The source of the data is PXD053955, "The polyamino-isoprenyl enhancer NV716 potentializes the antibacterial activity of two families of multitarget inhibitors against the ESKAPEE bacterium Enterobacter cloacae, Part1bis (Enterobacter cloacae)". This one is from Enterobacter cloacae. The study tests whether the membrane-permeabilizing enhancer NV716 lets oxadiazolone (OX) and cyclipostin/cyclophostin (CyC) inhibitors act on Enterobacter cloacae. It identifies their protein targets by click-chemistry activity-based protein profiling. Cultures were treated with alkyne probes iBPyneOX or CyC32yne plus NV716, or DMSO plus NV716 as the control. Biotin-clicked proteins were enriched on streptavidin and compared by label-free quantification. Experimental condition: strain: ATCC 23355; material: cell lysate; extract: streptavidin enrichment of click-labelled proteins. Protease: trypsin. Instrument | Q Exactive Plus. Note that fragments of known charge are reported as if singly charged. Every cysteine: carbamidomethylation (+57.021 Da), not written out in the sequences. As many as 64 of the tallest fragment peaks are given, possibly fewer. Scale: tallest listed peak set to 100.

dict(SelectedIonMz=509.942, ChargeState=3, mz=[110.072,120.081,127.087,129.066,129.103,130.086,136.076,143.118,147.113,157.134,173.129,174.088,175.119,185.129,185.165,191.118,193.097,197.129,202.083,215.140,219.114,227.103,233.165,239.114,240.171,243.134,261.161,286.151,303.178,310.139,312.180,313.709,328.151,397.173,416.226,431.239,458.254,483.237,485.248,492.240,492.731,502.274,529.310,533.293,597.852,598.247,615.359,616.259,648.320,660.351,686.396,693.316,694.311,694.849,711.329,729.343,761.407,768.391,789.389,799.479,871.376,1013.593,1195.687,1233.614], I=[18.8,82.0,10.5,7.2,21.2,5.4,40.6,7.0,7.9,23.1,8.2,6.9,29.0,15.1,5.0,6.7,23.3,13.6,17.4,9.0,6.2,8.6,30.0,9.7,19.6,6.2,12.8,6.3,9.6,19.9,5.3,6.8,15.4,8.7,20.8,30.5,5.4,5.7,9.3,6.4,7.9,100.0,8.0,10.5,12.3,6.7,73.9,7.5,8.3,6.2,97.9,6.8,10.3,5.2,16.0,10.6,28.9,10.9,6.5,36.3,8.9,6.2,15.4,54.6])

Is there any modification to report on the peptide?
No, there is none to report.

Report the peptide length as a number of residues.
Residues: 14.

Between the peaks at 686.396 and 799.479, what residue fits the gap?
Peak-to-peak difference 113.083; matches leucine or isoleucine (L/I), residue mass 113.084.

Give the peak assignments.
y1 +R = 175.119, y2 +Q = 303.178, y3 +Q = 431.239, y4 +A = 502.274, y5 +L = 615.359, y6 +A = 686.396, y7 +L = 799.479, b2 +NS = 202.083, b6 = 616.259, b7 +L = 729.343, y2-NH3 = 286.151, y4-NH3 = 485.248, b6-H2O = 598.247, b7-H2O = 711.329, a2 = 174.088, int. LA-CO = 157.134, int. LA = 185.129, int. TL-H2O = 197.129, int. TL = 215.140, int. PE = 227.103, int. PET-H2O = 310.139, int. PET = 328.151

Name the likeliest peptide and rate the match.
NSSPETLLALAQQR (prob. 99%)

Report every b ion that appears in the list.
b2, b6 and b7.

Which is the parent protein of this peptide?
Imidazolonepropionase (hutI, A0A7H8UMK6), residues 115 to 128.

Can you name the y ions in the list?
y1, y2, y3, y4, y5, y6 and y7.

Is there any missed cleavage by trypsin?
No missed cleavages.